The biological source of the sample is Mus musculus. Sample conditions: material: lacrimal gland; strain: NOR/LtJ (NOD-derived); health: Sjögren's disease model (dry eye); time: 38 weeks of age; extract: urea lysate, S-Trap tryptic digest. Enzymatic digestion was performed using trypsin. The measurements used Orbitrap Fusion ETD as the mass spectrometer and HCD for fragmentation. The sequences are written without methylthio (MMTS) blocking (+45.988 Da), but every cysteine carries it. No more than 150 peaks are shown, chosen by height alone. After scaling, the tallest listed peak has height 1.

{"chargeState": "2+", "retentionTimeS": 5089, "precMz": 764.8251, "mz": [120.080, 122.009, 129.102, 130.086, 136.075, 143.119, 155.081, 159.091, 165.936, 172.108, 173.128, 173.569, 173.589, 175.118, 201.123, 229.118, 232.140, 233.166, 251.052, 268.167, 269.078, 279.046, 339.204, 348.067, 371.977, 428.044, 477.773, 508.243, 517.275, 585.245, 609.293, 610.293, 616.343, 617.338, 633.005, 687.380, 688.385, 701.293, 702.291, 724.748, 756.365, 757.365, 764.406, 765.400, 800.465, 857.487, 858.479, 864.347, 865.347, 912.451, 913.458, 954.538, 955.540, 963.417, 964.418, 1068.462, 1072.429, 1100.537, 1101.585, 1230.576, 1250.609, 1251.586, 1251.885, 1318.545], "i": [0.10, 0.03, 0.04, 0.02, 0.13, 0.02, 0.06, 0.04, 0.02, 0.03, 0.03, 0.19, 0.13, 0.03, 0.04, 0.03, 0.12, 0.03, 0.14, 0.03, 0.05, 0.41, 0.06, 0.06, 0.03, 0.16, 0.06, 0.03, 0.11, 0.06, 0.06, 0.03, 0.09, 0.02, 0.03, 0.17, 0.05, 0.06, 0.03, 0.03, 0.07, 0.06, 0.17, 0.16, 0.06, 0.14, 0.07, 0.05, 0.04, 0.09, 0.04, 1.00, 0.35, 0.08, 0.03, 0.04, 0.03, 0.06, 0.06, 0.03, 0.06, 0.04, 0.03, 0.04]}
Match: CECFPGLAVGLDGR
Estimated confidence: 99%
Alternatives: -
PTMs: only the fixed ones; Error: +0.9 ppm; Matched intensity: 58%; From protein: Fibrillin-1 (Fbn1, Q61554); Position in protein: 639-652; Species: Mus musculus; Order taken from the database: C1-E2, G10-D12
Ion assignments:
175.118  y1
232.140  y2
517.275  y5
616.343  y6
687.380  y7
800.465  y8
857.487  y9
954.538  y10
477.773  y10++
1250.609  y12
279.046  b2
428.044  b3
122.009  a1
251.052  a2
155.081  PG internal
201.123  LD-CO internal
229.118  LD internal
268.167  PGL internal
339.204  PGLA internal
120.080  Imm-F
688.385  y7 iso1
955.540  y10 iso1
Likely also present: WGEAGAEYVVESTGVFTTMEK/3 at m/z 764.35, with y4 508.243, y5 609.293, b7 701.293, y6 756.365, y8 912.451, b9 963.417, y10 1100.537